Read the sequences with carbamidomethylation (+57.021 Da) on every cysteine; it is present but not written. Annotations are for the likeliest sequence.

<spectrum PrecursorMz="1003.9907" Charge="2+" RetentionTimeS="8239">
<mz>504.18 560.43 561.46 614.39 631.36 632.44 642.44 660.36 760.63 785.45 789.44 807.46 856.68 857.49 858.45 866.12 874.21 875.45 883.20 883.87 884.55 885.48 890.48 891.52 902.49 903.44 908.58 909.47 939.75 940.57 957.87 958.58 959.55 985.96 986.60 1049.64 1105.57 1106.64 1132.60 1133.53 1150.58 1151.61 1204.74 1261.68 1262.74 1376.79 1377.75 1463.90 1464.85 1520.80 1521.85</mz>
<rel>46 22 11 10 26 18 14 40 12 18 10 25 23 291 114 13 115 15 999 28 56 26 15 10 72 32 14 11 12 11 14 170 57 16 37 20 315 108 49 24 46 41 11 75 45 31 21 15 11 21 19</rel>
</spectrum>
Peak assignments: y(4) 560.43, y(7) 857.49, y(8) 958.58, y(9) 1105.57, y(11) 1261.68, y(14) 1520.80, y(16)^2 883.20, b(9) 902.49, b(10) 1049.64, b(11) 1150.58, y(16)-H2O^2 874.21, b(9)-H2O 884.55, b(11)-H2O 1132.60, y(7)+i 858.45, b(9)+i 903.44, y(8)+i 959.55, y(9)+i 1106.64, b(11)-H2O+i 1133.53, b(11)+i 1151.61, y(11)+i 1262.74, y(14)+i 1521.85
ID: ELPFGSDGVFTPEAFVER(+10.01), confident
PTMs: a heavy SILAC label on R18
Mass error: +0.4 ppm
Bonds covered: 7 of 17
Taxon: Staphylococcus aureus
Order not shown by the fragments: E1-L2, P3-F4, G5-D7, G8-V9, P12-A14, F15-R18

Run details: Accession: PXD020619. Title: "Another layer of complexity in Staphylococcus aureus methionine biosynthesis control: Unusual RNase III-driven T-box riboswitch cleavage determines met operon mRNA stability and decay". The sample material stems from Staphylococcus aureus subsp. aureus str. Newman. Protease used: trypsin. Fragmented by CID. Fragments were measured at unit resolution, so match them within 0.5 m/z.